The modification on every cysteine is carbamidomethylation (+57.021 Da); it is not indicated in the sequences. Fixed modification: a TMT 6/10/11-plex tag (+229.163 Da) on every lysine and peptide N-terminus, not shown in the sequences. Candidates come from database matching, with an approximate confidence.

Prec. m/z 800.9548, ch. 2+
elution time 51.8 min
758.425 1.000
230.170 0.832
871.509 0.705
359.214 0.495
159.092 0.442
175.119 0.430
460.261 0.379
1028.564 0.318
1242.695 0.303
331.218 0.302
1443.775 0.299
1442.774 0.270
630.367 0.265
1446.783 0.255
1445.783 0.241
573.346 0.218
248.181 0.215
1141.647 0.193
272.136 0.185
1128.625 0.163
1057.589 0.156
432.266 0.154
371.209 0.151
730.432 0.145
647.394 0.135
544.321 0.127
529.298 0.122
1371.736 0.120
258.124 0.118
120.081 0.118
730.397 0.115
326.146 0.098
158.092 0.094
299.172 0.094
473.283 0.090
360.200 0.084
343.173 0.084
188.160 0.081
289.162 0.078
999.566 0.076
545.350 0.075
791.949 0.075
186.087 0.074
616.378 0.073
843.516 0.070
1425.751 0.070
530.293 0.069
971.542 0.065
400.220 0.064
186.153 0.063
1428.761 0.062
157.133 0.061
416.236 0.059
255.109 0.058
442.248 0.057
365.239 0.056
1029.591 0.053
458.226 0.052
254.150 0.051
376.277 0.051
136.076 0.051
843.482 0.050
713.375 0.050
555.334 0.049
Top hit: ETLGQIWALANR [very high, 99%]
Monoisotopic mass: 1599.8936 Da
Bond coverage: 11 of 11
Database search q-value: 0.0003
From protein: Synergin gamma (Synrg, Q9JKC9)
Position in protein: 431-442
Measured neutral mass: 1599.895 Da
Matched peaks: y1 (175.119), y2 (289.162), y3 (360.200), y4 (473.283), y5 (544.321), y6 (730.397), y7 (843.482), y8 (971.542), y9 (1028.564), y10 (1141.647), y11 (1242.695), b1 (359.214), b2 (460.261), b3 (573.346), b4 (630.367), b5 (758.425), b6 (871.509), b7 (1057.589), b8 (1128.625), y1-17 (158.092), y2-17 (272.136), y3-17 (343.173), y6-17 (713.375), b2-18 (442.248), b3-18 (555.334), a1 (331.218), a2 (432.266), a3 (545.350), a5 (730.432), a6 (843.516), a7 (1029.591), parent-18^2+ (791.949), int GQ (186.087), int WA (258.124), int LGQ (299.172), int IWA (371.209), int TLGQ (400.220), W immonium (159.092), cleaved tag (230.170)

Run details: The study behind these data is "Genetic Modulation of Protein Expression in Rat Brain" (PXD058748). Organism: Rattus norvegicus. Sample details: material: whole brain. Peptides were produced with trypsin as the protease. Spectra were recorded on Orbitrap Fusion using HCD fragmentation.